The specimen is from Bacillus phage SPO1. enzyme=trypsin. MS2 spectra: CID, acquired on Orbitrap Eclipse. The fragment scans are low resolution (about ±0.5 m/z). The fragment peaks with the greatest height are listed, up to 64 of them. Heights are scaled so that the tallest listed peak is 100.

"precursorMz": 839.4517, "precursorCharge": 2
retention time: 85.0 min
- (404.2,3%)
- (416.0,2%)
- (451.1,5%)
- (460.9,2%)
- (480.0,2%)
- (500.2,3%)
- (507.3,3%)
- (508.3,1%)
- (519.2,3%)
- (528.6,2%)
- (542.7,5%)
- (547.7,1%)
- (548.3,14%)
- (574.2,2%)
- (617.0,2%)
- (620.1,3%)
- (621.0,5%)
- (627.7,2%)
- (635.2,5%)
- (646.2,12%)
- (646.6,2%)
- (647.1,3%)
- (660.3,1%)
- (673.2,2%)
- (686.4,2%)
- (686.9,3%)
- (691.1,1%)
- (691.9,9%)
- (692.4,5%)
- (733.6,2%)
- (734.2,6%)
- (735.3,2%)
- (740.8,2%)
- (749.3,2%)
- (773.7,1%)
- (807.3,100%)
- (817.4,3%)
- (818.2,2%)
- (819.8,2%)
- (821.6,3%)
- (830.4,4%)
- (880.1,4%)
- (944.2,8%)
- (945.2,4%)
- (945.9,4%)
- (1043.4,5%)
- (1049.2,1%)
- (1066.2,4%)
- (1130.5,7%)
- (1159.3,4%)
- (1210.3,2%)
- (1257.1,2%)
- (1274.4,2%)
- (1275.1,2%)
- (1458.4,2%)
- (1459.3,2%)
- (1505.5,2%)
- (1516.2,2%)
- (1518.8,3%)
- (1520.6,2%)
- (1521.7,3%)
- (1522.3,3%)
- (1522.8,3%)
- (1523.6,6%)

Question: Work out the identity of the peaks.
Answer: y1 +K(tmtpro) = 451.1; y2 +P = 548.3; y3 +S = 635.2; y4 +V = 734.2; y8 = 1274.4; b1 +(tmtpro)-V = 404.2; b2 +D = 519.2; b5 +YM(ox)D = 944.2; b6 +V = 1043.4; b7 +S = 1130.5; prec-H2O^2+ = 830.4; y4 isotope = 735.3; b5 isotope = 945.2

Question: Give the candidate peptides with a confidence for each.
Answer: (tmtpro)-VDYM(ox)DVSPK(tmtpro) - 0.99

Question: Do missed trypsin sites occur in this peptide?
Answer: Count: 0.

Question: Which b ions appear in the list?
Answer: b1, b2, b5, b6 and b7.